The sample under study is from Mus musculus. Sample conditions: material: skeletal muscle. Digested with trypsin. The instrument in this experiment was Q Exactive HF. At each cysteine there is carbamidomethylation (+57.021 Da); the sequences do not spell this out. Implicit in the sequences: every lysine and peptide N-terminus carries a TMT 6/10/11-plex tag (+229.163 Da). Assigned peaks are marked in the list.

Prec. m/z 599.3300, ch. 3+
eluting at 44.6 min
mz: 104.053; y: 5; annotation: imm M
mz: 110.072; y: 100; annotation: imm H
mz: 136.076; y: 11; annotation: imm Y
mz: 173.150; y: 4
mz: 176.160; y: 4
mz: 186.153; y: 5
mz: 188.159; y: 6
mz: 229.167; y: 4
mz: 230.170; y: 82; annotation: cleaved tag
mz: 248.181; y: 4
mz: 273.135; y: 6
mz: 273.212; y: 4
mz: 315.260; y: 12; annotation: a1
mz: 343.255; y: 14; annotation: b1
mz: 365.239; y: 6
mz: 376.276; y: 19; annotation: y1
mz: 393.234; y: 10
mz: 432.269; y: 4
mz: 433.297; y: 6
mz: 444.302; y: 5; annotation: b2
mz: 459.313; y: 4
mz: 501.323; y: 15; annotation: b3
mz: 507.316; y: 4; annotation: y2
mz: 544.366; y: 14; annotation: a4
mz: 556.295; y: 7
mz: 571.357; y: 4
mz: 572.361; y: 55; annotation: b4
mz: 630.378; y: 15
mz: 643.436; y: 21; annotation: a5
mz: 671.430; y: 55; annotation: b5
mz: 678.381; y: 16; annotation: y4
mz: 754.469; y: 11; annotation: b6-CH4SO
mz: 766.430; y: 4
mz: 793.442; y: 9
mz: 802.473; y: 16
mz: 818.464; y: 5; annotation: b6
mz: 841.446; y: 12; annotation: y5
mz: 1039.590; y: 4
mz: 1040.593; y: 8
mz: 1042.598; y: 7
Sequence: LTGAVM[Oxidation]HYGNMK
Chance of being right: 0.99
Runners-up: none
Formula: C73[13C]8H132N18[15N]2O21S2 | Share of listed intensity explained: 76% | Bonds covered: 10 of 11